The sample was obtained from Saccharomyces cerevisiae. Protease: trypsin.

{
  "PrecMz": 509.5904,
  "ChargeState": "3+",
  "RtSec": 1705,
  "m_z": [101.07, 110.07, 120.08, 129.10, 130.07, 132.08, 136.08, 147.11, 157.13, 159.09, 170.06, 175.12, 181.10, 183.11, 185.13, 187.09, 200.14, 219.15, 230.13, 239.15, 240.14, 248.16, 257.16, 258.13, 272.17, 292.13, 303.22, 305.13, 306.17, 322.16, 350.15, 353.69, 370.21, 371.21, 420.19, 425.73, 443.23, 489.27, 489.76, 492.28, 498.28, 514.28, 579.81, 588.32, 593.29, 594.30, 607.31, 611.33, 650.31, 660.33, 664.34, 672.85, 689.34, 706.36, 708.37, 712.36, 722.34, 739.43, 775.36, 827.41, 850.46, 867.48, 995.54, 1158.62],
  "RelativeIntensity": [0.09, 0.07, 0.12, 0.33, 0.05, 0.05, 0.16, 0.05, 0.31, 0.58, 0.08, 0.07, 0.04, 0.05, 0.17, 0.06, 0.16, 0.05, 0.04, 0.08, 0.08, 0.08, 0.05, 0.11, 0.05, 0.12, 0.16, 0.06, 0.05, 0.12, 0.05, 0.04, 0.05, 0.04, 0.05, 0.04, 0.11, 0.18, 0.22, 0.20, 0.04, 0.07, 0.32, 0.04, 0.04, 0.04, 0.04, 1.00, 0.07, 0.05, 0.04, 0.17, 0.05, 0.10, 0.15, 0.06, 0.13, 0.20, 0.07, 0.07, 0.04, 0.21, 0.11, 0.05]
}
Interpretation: LIHNNNVDDPFTK, 90%
Elemental formula: C67H103N19O22
Calculated monoisotopic mass: 1525.7525 Da
Error: -2.1 ppm
Matched intensity: 16%
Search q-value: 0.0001
Protein: Nicotinamide riboside kinase (NRK1, P53915)
Protein's organism: Saccharomyces cerevisiae
Stretches of unproven order: L1-N6, P10-F11
Peak assignments:
ion	m/z
H immonium	110.07
F immonium	120.08
y1-H2O	129.10
y1	147.11
y2	248.16
b6^2+	353.69
y4	492.28
y5	607.31
b6-NH3	689.34
b6	706.36
y6	722.34